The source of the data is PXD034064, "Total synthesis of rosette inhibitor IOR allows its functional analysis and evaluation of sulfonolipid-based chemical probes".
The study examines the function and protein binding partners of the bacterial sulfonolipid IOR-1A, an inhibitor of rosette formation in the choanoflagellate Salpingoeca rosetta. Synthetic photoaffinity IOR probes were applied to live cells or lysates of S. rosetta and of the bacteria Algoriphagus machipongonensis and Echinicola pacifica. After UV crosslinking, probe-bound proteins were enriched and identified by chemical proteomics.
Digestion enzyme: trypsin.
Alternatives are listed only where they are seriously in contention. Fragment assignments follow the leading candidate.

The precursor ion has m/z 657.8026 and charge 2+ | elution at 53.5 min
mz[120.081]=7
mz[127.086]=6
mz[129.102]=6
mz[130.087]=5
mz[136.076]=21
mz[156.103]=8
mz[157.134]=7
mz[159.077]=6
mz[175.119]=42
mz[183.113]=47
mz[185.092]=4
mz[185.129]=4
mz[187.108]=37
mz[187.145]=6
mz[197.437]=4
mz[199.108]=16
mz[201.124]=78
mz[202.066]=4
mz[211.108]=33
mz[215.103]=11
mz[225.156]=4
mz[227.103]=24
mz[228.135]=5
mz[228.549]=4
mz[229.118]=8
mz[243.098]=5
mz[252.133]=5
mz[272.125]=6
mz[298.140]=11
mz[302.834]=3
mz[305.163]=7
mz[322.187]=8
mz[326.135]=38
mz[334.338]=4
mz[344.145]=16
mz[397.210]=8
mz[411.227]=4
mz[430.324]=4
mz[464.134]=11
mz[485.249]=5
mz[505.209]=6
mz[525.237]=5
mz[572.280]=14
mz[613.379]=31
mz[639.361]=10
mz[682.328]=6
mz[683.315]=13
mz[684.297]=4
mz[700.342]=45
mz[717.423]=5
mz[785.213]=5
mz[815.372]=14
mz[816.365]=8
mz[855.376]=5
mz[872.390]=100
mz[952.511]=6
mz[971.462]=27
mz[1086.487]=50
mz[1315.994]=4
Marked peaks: 175.119: y_1 +R, 322.187: y_2 +F, 485.249: y_3 +Y, 572.280: y_4 +S, 700.342: y_5 +Q, 815.372: y_6 +D, 872.390: y_7 +G, 971.462: y_8 +V, 1086.487: y_9 +D, 229.118: b_2 +EV, 344.145: b_3 +D, 305.163: y_2-NH3, 682.328: y_5-H2O, 683.315: y_5-NH3, 211.108: b_2-H2O, 326.135: b_3-H2O, 201.124: a_2, 187.108: VD-CO internal, 215.103: VD internal, 272.125: DVG internal, 120.081: imm. F, 136.076: imm. Y
Putative peptide: EVDVGDQSYFR (confidence 99%)
Mods: none
Formula: C57H83N15O21
Calculated mass: 1313.5888 Da
Error: +1.4 ppm
Matched intensity: 66%
Measured neutral mass: 1313.591 Da
Order not fixed by the main ion series: E1-V2